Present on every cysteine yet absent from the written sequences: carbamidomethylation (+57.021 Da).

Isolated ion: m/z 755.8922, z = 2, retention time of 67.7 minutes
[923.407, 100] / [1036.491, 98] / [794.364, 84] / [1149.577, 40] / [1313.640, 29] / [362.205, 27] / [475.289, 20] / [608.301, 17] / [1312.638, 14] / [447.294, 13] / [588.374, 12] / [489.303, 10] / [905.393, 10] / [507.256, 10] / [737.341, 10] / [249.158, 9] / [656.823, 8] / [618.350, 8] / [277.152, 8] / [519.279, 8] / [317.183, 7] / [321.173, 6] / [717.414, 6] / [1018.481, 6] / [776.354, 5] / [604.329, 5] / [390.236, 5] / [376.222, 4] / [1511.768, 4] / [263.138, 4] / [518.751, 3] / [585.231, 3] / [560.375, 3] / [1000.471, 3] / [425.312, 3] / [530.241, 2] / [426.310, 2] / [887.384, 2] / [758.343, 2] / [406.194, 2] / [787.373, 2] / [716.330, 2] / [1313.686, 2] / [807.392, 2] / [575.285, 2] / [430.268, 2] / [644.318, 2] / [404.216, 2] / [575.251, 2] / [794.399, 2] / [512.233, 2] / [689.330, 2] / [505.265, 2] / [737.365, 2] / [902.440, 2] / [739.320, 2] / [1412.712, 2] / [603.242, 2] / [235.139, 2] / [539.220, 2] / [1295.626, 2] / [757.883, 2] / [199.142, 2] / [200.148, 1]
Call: VVYLLEGETWSSK
P(correct): 99%
Competing matches: -
Modifications: none | Elemental formula: C70H107N15O22 | Mass error: -1.1 ppm | Intensity explained: 83% | Cleavages seen: 9 of 12 | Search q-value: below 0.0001 | Precursor neutral mass: 1509.770 Da | Residues the ladder does not order: S11-K13
Peak labels:
321.173  y3 +SSK
507.256  y4 +W
608.301  y5 +T
737.341  y6 +E
794.364  y7 +G
923.407  y8 +E
1036.491  y9 +L
518.751  y9++
1149.577  y10 +L
575.285  y10++
1312.638  y11 +Y
656.823  y11++
199.142  b2 +VV
362.205  b3 +Y
475.289  b4 +L
588.374  b5 +L
717.414  b6 +E
776.354  y7-H2O
905.393  y8-H2O
1018.481  y9-H2O
447.294  a4
560.375  a5
249.158  int YL-CO
263.138  int VY
277.152  int YL
376.222  int VYL
390.236  int YLL
489.303  int VYLL
519.279  int YLLE

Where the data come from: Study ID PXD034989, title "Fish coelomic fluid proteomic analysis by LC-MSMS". Digested with trypsin. What were the spectra measured on? timsTOF Pro.